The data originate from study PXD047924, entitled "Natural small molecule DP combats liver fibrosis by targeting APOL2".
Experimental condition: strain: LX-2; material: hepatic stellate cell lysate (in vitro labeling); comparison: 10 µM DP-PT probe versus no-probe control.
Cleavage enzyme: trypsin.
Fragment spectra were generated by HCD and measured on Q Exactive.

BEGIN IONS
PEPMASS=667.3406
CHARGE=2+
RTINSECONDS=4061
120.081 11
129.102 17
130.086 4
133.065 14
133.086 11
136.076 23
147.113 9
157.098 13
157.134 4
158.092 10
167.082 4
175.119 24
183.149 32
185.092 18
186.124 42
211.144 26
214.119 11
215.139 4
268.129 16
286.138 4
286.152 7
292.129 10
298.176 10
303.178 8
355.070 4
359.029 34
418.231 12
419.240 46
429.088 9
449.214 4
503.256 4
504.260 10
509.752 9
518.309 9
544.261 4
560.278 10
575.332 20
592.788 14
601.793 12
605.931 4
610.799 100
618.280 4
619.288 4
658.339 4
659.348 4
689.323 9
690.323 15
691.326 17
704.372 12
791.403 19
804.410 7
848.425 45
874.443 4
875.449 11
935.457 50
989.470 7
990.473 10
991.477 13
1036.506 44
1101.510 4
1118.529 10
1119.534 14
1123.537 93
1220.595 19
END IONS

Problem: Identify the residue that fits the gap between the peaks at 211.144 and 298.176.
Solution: The interval measures 87.032 and matches serine (S), residue mass 87.032.

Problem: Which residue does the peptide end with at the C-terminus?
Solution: Arginine, i.e. R.

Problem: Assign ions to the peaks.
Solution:
ion	m/z
y1	175.119
y3	419.240
y4	518.309
y5	575.332
y6	704.372
y7	791.403
y8	848.425
y9	935.457
y10	1036.506
y11	1123.537
y12	1220.595
y12++	610.799
b2	211.144
b3	298.176
y1-NH3	158.092
y10-H2O++	509.752
y12-H2O++	601.793
a2	183.149
prec-H2O++	658.339
internal GV-CO	129.102
internal GV	157.098
internal PS-H2O	167.082
internal PS	185.092
internal PST-H2O	268.129
internal PST	286.138
imm. F	120.081

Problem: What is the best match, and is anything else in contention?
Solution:
* LPSTSGSEGVPFR (99%)

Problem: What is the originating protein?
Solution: Ephrin type-A receptor 2 (EPHA2, P29317), residues 895 to 907.

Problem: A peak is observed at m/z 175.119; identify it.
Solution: The ion y1 gives the peak at m/z 175.119; it corresponds to the last residue (R), charge 1+.